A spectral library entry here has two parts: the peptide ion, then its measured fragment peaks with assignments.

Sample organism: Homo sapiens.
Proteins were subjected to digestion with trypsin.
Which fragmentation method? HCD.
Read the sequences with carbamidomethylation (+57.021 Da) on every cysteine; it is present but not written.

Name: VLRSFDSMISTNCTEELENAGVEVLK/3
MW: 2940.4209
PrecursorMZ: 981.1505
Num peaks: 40
104.052 15 M immonium
115.087 22
120.081 13 F immonium
129.102 19 y1-H2O+
130.086 19 y1-NH3+
133.043 10 C(cam) immonium
147.113 45 y1+
185.165 10 a2+
260.197 42 y2+
359.265 30 y3+
369.259 11 b3+
468.732 11 b8++
488.307 48 y4+
525.273 11 b9++
587.373 10 y5+
644.400 61 y6+
715.436 39 y7+
718.388 36 b6+
756.348 22 b13++
805.417 19 b7+
829.479 71 y8+
908.459 11 a8+
936.459 74 b8+
938.449 12 y17-NH3++
941.492 10 y9-NH3+
958.522 82 y9+
1021.560 17
1022.551 16
1049.544 100 b9+
1071.604 48 y10+
1136.575 23 b10+
1138.560 12
1200.651 36 y11+
1202.614 10
1237.620 17 b11+
1238.605 11
1329.694 23 y12+
1351.677 18 b12+
1353.646 12
1430.735 17 y13+
Reliability: very strong